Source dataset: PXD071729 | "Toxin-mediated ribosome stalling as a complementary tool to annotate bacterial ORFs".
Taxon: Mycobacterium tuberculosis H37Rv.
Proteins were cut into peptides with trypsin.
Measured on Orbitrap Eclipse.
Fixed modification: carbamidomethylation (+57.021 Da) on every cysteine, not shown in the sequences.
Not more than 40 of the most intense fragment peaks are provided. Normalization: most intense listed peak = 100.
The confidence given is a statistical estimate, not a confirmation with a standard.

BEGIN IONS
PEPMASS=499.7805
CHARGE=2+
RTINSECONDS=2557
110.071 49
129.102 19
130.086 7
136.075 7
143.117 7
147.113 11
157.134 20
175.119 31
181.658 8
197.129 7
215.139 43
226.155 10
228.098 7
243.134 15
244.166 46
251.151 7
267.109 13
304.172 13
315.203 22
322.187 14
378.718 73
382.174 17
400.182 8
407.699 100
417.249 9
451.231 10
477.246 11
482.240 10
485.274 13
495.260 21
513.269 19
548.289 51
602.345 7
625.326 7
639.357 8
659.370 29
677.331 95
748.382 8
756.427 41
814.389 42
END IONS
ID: LEPGGSTIPK
Reliability: 99%
Modifications: none
Molecular formula: C44H75N11O15
Monoisotopic mass: 997.5444 Da
Error: +2.0 ppm
Explained intensity: 34%
Species: Mycobacterium tuberculosis
What each peak is: [(378.718, "y8++"), (244.166, "y2"), (215.139, "a2"), (756.427, "y8"), (659.370, "y7"), (129.102, "y1-H2O"), (513.269, "internal-PGGSTI"), (243.134, "b2"), (147.113, "y1"), (226.155, "y2-H2O"), (400.182, "internal-PGGST"), (130.086, "y1-NH3")]
Further peaks fit a co-eluting peptide: ALHEMLER [z=2] - y1 175.119, b3 322.187, y3 417.249, b4 451.231, y4 548.289, y5 677.331, y6 814.389